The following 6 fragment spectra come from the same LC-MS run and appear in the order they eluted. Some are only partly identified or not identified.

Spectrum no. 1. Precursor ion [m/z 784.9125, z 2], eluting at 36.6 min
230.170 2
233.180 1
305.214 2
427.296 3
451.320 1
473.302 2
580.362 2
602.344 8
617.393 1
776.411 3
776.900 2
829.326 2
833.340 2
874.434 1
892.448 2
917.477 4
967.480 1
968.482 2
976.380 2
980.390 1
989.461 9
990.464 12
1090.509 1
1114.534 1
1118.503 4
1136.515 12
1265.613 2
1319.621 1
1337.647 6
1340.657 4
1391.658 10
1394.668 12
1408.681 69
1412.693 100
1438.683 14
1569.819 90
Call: none found

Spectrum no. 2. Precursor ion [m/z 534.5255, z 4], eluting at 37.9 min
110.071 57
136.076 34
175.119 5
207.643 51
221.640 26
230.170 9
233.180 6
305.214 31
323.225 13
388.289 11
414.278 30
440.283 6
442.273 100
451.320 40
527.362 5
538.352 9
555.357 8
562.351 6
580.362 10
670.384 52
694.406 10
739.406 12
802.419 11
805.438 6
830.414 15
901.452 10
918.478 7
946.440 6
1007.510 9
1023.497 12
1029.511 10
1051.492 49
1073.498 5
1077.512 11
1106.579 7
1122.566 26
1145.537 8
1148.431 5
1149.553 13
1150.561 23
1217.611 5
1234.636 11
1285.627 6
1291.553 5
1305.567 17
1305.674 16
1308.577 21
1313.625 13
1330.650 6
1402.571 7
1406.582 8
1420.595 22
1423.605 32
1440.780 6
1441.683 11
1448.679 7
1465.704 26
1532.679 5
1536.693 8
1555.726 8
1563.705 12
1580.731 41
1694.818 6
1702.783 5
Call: unknown

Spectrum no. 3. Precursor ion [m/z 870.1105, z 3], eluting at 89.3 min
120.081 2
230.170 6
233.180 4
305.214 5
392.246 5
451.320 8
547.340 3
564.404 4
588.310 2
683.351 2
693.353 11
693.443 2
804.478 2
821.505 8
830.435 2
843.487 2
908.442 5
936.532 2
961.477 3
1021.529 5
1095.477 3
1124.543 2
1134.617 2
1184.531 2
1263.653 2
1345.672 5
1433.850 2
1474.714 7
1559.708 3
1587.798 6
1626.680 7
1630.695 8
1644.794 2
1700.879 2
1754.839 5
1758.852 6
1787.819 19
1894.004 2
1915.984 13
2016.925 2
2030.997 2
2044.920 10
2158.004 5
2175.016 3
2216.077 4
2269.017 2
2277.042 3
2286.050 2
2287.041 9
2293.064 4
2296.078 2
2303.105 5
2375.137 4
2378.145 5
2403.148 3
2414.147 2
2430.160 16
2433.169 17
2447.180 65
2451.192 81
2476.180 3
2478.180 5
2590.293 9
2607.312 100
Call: no peptide assigned

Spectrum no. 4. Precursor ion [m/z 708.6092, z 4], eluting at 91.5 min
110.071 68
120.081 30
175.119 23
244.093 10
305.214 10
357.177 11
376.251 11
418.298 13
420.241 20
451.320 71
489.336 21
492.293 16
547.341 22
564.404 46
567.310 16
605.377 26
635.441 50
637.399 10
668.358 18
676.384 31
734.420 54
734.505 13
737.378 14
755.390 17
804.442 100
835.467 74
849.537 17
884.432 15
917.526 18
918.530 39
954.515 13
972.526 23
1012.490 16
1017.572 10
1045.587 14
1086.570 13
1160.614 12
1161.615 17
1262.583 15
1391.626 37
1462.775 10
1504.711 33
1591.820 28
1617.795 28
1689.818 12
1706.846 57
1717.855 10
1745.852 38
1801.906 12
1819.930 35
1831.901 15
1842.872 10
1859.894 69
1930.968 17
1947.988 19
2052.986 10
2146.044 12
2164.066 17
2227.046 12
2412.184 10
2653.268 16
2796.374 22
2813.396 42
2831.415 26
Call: [TMTpro]-DFTSEQIDEILQNHTEIVFAR plus a sodium ion in place of a proton (+21.982 Da), site not determined
Est. probability: 90%
Protein match: Sodium/potassium-transporting ATPase subunit alpha-3 (Atp1a3, P06687)
Interpreted peaks:
* 835.467 = y7
* 1859.894 = b13
* 110.071 = H immonium
* 1706.846 = y14
* 734.420 = y6
* 1745.852 = b12
* 1391.626 = b9
* 1819.930 = y15
* 1504.711 = b10
* 120.081 = F immonium
* 1591.820 = y13
* 1617.795 = b11
* 605.377 = y5
* 2831.415 = precursor
* 175.119 = y1
* 972.526 = y8
* 420.241 = b1
* 1947.988 = y16
* 668.358 = b3
* 755.390 = b4
* 1930.968 = y16-NH3
* 2164.066 = y18
* 1012.490 = b6
* 492.293 = y4
* 567.310 = b2
* 1831.901 = a13
* 884.432 = b5
* 737.378 = b4-H2O
* 1086.570 = y9
* 954.515 = y8-H2O
* 1689.818 = y14-NH3
* 1801.906 = y15-H2O
* 2227.046 = b16
* 2146.044 = y18-H2O
* 357.177 = internal-QID
* 305.214 = whole tag
* 1842.872 = b13-NH3
* 1717.855 = a12
* 2412.184 = y20

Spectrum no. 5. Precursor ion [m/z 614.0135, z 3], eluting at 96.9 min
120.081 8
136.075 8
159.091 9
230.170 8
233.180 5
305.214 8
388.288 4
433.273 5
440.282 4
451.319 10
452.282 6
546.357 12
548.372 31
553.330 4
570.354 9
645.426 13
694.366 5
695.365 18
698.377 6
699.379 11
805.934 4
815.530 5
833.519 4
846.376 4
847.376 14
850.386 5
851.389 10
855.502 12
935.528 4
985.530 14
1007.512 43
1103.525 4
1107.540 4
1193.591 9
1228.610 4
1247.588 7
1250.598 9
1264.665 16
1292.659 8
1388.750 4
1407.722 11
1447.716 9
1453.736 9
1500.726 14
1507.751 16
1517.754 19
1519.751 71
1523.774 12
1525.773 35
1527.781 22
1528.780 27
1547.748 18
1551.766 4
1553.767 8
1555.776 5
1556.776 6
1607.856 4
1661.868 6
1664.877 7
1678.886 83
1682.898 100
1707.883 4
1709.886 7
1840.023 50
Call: [TMTpro]-FTFGLDWVPK[TMTpro] plus a sodium ion in place of a proton (+21.982 Da), site not determined
Est. probability: 40%
Interpreted peaks:
* 1840.023 = precursor
* 1007.512 = b6
* 548.372 = y2
* 1264.665 = a8
* 451.319 = y1
* 1193.591 = b7
* 159.091 = W immonium
* 1292.659 = b8
* 120.081 = F immonium
* 305.214 = whole tag
* 452.282 = b1
* 1388.750 = y9
* 553.330 = b2
* 833.519 = y4

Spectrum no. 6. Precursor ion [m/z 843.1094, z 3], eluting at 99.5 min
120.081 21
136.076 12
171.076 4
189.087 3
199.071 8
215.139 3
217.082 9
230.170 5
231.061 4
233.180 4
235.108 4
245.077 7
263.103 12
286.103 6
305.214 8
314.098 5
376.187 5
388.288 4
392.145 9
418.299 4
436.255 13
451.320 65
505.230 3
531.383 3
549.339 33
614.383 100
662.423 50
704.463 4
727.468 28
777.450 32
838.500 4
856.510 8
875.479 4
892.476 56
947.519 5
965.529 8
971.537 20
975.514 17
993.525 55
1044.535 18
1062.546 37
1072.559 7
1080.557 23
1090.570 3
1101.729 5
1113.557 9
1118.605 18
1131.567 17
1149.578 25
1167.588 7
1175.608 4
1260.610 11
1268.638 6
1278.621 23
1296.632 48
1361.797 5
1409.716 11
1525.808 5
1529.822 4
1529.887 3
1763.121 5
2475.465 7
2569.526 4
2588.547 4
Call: [TMTpro]-MLIDDTSSEIFDELYK[TMTpro]
Est. probability: 99%
Monoisotopic mass: 2526.3061 Da | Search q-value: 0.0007 | Protein match: TNF alpha induced protein 8 like 3 (Tnfaip8l3, F1LX20)
Interpreted peaks:
* 614.383 = y2
* 451.320 = y1
* 892.476 = b5
* 993.525 = b6
* 662.423 = b3
* 1296.632 = b9
* 1062.546 = b7-H2O
* 549.339 = b2
* 777.450 = b4
* 727.468 = y3
* 1149.578 = b8-H2O
* 1080.557 = b7
* 1278.621 = b9-H2O
* 120.081 = F immonium
* 971.537 = y5
* 1118.605 = y6
* 975.514 = b6-H2O
* 436.255 = b1
* 136.076 = Y immonium
* 263.103 = internal-FD
* 1409.716 = b10
* 392.145 = internal-FDE
* 217.082 = internal-DT
* 199.071 = internal-DT-H2O
* 856.510 = y4
* 965.529 = a6
* 305.214 = whole tag
* 1167.588 = b8
* 245.077 = internal-DE
* 1268.638 = a9
* 376.187 = internal-IFD
* 838.500 = y4-H2O
* 235.108 = internal-FD-CO
* 231.061 = internal-DD
* 171.076 = internal-TS-H2O
* 189.087 = internal-TS
* 505.230 = internal-EIFD

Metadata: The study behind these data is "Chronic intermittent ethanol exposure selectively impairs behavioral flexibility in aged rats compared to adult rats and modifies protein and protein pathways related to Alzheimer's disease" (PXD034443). The origin of the sample is Rattus norvegicus. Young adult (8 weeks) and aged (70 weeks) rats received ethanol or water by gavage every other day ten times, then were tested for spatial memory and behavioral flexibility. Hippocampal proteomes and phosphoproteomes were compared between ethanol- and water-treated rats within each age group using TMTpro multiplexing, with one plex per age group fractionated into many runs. The sample: material: hippocampus; time: aged (70 weeks old at start); tmt mix: ethanol gavage and water gavage rats; fraction: 21. The proteins were cleaved with trypsin. Acquired on Q Exactive HF.